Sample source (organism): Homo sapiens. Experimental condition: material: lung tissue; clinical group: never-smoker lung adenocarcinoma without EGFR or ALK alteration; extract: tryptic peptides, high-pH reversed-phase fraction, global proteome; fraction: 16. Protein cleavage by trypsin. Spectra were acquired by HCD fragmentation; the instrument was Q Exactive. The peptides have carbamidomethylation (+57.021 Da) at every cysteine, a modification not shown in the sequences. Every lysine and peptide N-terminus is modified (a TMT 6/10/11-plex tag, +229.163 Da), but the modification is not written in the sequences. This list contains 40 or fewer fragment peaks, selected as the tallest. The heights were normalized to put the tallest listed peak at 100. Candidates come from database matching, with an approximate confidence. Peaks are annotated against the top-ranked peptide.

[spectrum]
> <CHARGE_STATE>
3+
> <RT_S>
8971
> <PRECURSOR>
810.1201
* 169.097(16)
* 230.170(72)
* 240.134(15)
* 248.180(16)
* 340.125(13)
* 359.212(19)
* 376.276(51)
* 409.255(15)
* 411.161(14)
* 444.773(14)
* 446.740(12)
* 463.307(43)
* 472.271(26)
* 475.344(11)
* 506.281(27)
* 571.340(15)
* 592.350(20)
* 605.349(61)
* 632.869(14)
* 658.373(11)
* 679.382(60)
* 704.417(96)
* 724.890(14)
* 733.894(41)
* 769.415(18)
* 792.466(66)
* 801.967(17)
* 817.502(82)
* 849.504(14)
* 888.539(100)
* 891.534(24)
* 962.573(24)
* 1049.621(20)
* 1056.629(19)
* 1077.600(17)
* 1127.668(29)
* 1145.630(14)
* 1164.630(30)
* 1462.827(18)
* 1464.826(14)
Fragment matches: y1 +K 376.28, y2 +S 463.31, y3 +E 592.35, y4 +S 679.38, y5 +L 792.47, y6 +V 891.53, y7 +A 962.57, y8 +D 1077.60, y9 +S 1164.63, b1 +E 359.21, b2 +F 506.28, b3 +V 605.35, b4 +V 704.42, b5 +I 817.50, b6 +A 888.54, b8 +PA 1056.63, b9 +A 1127.67, b10++ +H 632.87, b12++ +SD 733.89, b13++ +A 769.42, b12-H2O++ 724.89, internal AP 169.10, internal APA 240.13, internal HSD 340.13, internal AHSD 411.16, whole tag 230.17
What it could be:
1. EFVVIAPAAHSDAVLSESK (99%)
Modifications: only the fixed ones
Monoisotopic mass: 2427.3415 Da
Share of listed intensity explained: 82%
Backbone bonds with an ion: 17 of 18
Measured neutral mass: 2427.338 Da
Residues whose order the peaks leave open: P7-A8
Probably co-isolated: NQVSLTCLVK/2 at m/z 810.48, with b2 472.27, y2 475.34, b3 571.34, b4 658.37, y5 849.50, y7 1049.62